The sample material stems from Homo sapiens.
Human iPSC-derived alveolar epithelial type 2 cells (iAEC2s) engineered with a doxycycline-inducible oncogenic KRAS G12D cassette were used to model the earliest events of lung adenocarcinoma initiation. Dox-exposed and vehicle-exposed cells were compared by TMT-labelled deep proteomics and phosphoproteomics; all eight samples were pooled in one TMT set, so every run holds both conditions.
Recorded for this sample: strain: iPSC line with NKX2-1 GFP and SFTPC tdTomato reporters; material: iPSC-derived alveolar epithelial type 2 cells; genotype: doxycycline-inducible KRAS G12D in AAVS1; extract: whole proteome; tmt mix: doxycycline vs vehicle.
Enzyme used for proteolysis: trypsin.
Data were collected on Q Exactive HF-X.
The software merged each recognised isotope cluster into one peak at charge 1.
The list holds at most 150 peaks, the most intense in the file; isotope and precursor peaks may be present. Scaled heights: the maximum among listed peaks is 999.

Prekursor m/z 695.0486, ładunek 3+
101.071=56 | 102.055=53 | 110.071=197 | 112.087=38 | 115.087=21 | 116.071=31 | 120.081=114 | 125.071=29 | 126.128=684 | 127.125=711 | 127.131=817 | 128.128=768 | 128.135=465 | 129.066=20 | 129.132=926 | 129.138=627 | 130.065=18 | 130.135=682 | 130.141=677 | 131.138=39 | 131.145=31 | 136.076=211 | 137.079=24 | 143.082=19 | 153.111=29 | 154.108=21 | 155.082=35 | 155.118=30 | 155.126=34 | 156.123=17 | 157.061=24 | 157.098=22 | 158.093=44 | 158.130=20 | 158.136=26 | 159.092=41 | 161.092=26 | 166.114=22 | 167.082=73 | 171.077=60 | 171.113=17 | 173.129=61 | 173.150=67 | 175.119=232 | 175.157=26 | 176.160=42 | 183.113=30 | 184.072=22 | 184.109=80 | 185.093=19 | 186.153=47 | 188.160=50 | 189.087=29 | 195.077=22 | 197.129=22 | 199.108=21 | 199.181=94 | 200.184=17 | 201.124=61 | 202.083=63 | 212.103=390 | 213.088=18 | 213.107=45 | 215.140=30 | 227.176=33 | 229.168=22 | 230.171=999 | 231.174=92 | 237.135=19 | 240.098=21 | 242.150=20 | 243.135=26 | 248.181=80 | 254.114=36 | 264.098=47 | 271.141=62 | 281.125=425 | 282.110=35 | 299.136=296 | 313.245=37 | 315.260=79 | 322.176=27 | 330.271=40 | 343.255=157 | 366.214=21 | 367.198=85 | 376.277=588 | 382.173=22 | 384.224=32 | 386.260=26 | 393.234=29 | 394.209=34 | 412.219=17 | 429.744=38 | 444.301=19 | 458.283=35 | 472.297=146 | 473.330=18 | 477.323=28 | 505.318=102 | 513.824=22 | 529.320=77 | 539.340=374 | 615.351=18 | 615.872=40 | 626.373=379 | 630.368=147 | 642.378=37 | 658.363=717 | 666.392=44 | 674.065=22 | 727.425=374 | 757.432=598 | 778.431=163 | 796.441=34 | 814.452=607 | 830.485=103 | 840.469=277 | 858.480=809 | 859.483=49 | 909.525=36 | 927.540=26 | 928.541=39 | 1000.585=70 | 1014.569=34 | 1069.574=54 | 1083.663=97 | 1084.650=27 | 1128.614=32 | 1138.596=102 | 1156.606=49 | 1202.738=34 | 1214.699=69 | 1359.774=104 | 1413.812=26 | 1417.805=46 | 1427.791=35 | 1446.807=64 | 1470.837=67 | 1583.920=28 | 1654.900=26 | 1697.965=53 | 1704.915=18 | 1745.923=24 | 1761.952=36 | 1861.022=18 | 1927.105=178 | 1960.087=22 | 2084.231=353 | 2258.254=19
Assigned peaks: 376.277 y1 +K[TMT6plex]; 539.340 y2 +Y; 626.373 y3 +S; 727.425 y4 +T; 814.452 y5 +S; 927.540 y6 +L; 1014.569 y7 +S; 1128.614 y8 +N; 343.255 b1 +[TMT6plex]-L; 472.297 b2 +E; 529.320 b3 +G; 658.363 b4 +E; 757.432 b5 +V; 858.480 b6 +T; 1069.574 b8 +PN; 1156.606 b9 +S; 796.441 y5-H2O; 909.525 y6-H2O; 840.469 b6-H2O; 1138.596 b9-H2O; 315.260 a1; 444.301 a2; 630.368 a4; 830.485 a6; 161.092 int ST-CO; 171.077 int ST-H2O; 171.113 int TP-CO; 173.129 int VT-CO; 183.113 int VT-H2O; 184.072 int NS-H2O; 184.109 int PN-CO; 189.087 int ST; 199.108 int TP; 201.124 int VT; 202.083 int NS; 212.103 int PN; 281.125 int PNS-H2O; 299.136 int PNS; 412.219 int VTPN; 102.055 immonium E; 136.076 immonium Y; 230.171 tag ion; 126.128 reporter; 127.125 reporter; 127.131 reporter; 128.128 reporter; 128.135 reporter; 129.132 reporter; 129.138 reporter; 130.135 reporter; 130.141 reporter; 131.138 reporter; 131.145 reporter; 137.079 immonium Y iso1; 213.107 int PN iso1; 231.174 tag ion iso1; 859.483 b6 iso1
Suggested sequence: [TMT6plex]-LEGEVTPNSLSTSYK[TMT6plex]
Estimated confidence: firm, 99%
PTMs: a TMT 6/10/11-plex tag on the N-terminus and a TMT 6/10/11-plex tag on K15; Share of listed intensity explained: 78%; Backbone bonds with an ion: 14 of 14; Taxon: Homo sapiens; Measured neutral mass: 2082.124 Da; Order taken from the database: none